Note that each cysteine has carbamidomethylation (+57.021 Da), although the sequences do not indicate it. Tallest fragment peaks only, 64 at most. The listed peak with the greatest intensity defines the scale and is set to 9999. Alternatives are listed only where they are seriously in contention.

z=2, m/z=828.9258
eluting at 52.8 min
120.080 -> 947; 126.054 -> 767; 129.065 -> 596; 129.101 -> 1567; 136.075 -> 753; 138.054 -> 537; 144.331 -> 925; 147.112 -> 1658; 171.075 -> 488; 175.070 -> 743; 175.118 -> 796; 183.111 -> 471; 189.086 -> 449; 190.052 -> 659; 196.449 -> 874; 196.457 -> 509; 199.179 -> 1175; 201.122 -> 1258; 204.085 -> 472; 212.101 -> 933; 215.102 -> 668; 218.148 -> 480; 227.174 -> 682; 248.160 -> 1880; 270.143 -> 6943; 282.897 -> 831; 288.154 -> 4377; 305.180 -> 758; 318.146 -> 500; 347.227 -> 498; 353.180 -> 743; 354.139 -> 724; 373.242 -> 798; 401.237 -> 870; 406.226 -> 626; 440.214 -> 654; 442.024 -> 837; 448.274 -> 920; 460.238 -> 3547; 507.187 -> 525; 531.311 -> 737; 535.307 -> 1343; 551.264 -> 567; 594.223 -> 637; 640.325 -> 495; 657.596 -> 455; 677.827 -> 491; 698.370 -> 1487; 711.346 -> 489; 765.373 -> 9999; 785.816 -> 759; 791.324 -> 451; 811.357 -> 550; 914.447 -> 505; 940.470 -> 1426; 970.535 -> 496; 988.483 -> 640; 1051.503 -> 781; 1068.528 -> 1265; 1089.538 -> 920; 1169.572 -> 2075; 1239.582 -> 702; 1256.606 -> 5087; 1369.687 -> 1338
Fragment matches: {"y1-18": 129.10, "imm Y": 136.08, "y1": 147.11, "internal ST-18": 171.08, "b2": 175.07, "internal SI-18": 183.11, "internal ST": 189.09, "internal II-28": 199.18, "internal SI": 201.12, "internal II": 227.17, "y2": 248.16, "b3-18": 270.14, "b3": 288.15, "y3": 347.23, "a4": 373.24, "b4": 401.24, "y4": 448.27, "y5": 535.31, "y6": 698.37, "y8": 940.47, "y9-17": 1051.50, "y9": 1068.53, "y10": 1169.57, "y11-17": 1239.58, "y11": 1256.61, "y12": 1369.69}
Possible identities:
* SSIISTQNQYSTVTK 99%
Modified residues: none; Calculated monoisotopic mass: 1655.8366 Da; Matched intensity: 53%; Cleavages seen: 12 of 14; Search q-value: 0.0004; Precursor neutral mass: 1655.837 Da; Stretches of unproven order: N8-Q9

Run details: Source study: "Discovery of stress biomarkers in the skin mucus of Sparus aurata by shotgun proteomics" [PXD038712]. Sample origin: Sparus aurata. Digest: trypsin. MS/MS acquired on Q Exactive.